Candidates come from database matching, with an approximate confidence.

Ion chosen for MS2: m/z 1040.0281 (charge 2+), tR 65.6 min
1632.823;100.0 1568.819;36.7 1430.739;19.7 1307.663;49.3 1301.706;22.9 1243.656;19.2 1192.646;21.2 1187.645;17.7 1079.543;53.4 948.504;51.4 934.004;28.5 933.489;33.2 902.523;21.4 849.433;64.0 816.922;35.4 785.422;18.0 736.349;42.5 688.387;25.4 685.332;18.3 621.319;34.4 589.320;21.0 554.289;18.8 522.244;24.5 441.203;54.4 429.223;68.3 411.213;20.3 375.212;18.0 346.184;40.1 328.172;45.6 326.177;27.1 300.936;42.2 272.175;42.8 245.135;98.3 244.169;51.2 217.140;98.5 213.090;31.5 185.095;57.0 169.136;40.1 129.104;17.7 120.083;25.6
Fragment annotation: 129.104: y1-H2O, 185.095: internal-PD-CO, 213.090: internal-PD, 217.140: a2, 244.169: y2, 245.135: b2, 326.177: internal-PDI, 328.172: b3-H2O, 346.184: b3, 375.212: y3, 429.223: b4-H2O, 441.203: internal-PDID, 522.244: y4, 554.289: internal-PDIDL, 621.319: y5, 685.332: internal-PDIDLM, 736.349: y6, 816.922: y14++, 849.433: y7, 948.504: y8, 1079.543: y9, 1243.656: y11-CH4SO, 1307.663: y11, 1568.819: y14-CH4SO, 1632.823: y14
Call: IMTTPDIDLMVLDVM[Oxidation]MPK
Confidence: high
Mods: oxidation on M15 | Molecular formula: C90H155N19O28S4 | Mass error: +11.8 ppm | Matched intensity: 74% | Bonds covered: 12 of 17 | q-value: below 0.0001 | From protein: DNA-binding response regulator (CKN69_02340, A0A2R8A4P0) | Location: 40-57 | Species: Carnobacterium divergens | Measured neutral mass: 2078.042 Da | Residues whose order the peaks leave open: I1-M2, P5-I7, D8-L9, P17-K18

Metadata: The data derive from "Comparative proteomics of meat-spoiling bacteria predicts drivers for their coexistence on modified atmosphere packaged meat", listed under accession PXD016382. Sample details: material: bacterial cells; medium: meat simulation medium; time: exponential growth phase. The protease used was trypsin. The peptide ions were fragmented by HCD; the mass spectrometer was Q Exactive HF-X.